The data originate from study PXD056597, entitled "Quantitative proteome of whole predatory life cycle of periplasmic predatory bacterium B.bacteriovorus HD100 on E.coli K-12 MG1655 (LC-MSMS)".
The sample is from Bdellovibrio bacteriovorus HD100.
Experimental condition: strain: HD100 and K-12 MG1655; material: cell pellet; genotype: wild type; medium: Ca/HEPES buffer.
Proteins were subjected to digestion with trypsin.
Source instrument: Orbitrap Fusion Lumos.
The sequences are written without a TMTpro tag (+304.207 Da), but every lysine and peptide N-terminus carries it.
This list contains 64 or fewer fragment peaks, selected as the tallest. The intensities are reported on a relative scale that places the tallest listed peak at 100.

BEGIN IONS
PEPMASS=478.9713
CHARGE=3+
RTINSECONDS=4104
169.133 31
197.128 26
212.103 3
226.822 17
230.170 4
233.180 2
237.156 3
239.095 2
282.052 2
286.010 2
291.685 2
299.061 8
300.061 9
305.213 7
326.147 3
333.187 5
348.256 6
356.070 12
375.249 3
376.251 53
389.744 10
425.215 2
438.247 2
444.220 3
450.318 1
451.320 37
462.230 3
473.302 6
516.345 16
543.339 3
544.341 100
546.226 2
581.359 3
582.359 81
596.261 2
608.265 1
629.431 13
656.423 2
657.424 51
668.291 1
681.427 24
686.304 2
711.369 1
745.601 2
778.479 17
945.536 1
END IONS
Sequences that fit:
1) APAIPVMK, confident
PTMs: only the fixed ones | Monoisotopic mass: 1433.8925 Da | Error: -0.3 ppm | Intensity explained: 82% | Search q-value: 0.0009 | From protein: Oxidase-related protein (cbaB, Q6MI75)
Annotated peaks: 169.133 int. PV-CO, 197.128 int. PV, 291.685 y2++, 305.213 cleaved tag, 348.256 a1+, 376.251 b1+, 389.744 y4++, 451.320 y1+, 473.302 b2+, 516.345 a3+, 544.341 b3+, 582.359 y2+, 629.431 a4+, 657.424 b4+, 681.427 y3+, 778.479 y4+